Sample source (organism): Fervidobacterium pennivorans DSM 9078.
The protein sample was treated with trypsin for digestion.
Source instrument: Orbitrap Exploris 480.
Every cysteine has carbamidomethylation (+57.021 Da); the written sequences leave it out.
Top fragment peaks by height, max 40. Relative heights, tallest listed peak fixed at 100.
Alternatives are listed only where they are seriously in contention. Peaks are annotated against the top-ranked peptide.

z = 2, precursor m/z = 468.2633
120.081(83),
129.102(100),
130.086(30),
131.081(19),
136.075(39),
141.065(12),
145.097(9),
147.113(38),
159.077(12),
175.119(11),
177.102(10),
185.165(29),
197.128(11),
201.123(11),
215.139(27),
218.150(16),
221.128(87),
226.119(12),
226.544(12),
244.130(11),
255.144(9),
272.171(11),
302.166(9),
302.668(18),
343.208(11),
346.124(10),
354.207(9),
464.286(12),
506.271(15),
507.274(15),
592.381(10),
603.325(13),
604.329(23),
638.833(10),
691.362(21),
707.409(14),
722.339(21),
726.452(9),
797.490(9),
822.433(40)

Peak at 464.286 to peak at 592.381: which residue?
The distance between the peaks is 128.095, which fits the residue mass of lysine (K), 128.095.

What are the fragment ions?
147.113 -> y1 +K, 464.286 -> y4 +GFL, 592.381 -> y5 +K, 707.409 -> y6 +D, 354.207 -> y6++, 822.433 -> y7 +D, 129.102 -> y1-H2O, 130.086 -> y1-NH3, 201.123 -> a2, 120.081 -> immonium F

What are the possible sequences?
IDDKGFLK, probability 0.99